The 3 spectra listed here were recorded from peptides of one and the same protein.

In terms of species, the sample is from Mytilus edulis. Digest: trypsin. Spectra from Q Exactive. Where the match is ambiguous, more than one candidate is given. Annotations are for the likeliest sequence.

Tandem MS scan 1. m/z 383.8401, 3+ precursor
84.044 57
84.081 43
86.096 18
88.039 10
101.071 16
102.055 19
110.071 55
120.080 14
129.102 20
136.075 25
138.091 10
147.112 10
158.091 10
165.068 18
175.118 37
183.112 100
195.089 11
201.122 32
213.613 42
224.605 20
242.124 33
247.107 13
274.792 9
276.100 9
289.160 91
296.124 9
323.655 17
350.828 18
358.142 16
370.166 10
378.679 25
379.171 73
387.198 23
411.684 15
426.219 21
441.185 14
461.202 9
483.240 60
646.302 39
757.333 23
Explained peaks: 175.118 (y1+), 289.160 (y3+), 426.219 (y4+), 213.613 (y4++), 483.240 (y5+), 242.124 (y5++), 646.302 (y6+), 323.655 (y6++), 461.202 (y8++), 158.091 (y1-NH3+), 757.333 (y7-NH3+), 379.171 (y7-NH3++), 358.142 (b3-H2O+), 102.055 (a1+), 201.122 (a2+), 276.100 (internal M(ox)Q), 84.044 (imm(E-H2O)), 101.071 (imm(Q)), 110.071 (imm(H)), 136.075 (imm(Y))
Match: EVM(ox)QYGHGGR
ID confidence: 99%

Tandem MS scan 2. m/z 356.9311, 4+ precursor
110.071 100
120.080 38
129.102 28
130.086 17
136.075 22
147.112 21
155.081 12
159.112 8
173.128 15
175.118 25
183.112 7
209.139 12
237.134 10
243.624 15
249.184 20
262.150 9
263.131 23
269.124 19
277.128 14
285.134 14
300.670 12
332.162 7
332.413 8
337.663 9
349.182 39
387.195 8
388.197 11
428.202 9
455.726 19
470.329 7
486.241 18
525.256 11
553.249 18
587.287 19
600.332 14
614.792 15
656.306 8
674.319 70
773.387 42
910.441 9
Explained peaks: 175.118 (y1+), 262.150 (y2+), 349.182 (y3+), 486.241 (y4+), 243.624 (y4++), 587.287 (y5+), 674.319 (y6+), 337.663 (y6++), 773.387 (y7+), 387.195 (y7++), 910.441 (y8+), 455.726 (y8++), 614.792 (y11++), 332.162 (y12++++), 656.306 (y6-H2O+), 155.081 (internal PG), 209.139 (internal HV-CO), 237.134 (internal HV), 269.124 (internal PGN), 285.134 (internal FH), 553.249 (internal PGNFH), 110.071 (imm(H)), 120.080 (imm(F)), 332.413 (y12++++ M+1)
Match: VPGNFHVSTHSSR
ID confidence: 99%

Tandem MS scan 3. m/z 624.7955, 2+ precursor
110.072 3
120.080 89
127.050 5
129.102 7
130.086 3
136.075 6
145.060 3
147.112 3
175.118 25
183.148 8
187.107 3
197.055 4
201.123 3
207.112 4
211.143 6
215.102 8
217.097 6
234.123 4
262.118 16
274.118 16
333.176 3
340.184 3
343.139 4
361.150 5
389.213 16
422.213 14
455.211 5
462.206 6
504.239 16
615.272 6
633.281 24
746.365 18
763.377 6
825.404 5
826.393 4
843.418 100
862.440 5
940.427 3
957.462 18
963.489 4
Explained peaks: 175.118 (y1+), 389.213 (y3+), 504.239 (y4+), 633.281 (y5+), 746.365 (y6+), 843.418 (y7+), 422.213 (y7++), 957.462 (y8+), 145.060 (b2+), 615.272 (y5-H2O+), 825.404 (y7-H2O+), 826.393 (y7-NH3+), 940.427 (y8-NH3+), 127.050 (b2-H2O+), 274.118 (b3-H2O+), 183.148 (internal PL-CO), 187.107 (internal DV-CO), 211.143 (internal PL), 215.102 (internal DV), 234.123 (internal FN-CO), 262.118 (internal FN), 340.184 (internal PLE), 455.211 (internal PLED), 120.080 (imm(F))
Match: GSFNPLEDVDR
ID confidence: 99%

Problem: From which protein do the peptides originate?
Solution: ERGIC1 (MEDL_16667, A0A8S3QZH7).

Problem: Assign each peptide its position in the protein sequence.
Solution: VPGNFHVSTHSSR (125-137), GSFNPLEDVDR (166-176), EVMQYGHGGR (250-259).

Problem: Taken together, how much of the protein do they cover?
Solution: They cover 34 of 325 residues (10%).